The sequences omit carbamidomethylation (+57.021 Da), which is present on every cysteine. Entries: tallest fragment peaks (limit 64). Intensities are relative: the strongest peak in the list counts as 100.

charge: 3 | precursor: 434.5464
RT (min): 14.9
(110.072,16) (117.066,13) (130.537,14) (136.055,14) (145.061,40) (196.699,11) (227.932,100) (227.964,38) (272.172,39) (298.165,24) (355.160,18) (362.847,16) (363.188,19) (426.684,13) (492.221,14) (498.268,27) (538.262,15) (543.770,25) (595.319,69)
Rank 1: SGAPQEHPPEPR [0.90]
Elemental formula: C55H84N18O19
Precursor mass error: +1.0 ppm
Share of listed intensity explained: 57%
Stretches of unproven order: S1-G2, P4-H7, P9-E10, P11-R12
Fragment ions: 272.172 y2 +PR, 498.268 y4 +PE, 595.319 y5 +P, 298.165 y5^2, 543.770 y9^2, 362.847 y9^3, 145.061 b2 +SG, 117.066 a2, 355.160 PQE internal, 492.221 PQEH internal, 110.072 H immonium

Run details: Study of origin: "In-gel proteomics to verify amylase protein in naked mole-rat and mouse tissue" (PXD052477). Organisms in this study: Mus musculus and Heterocephalus glaber. Protease used: trypsin. Spectra were recorded on Orbitrap Exploris 480 using HCD fragmentation.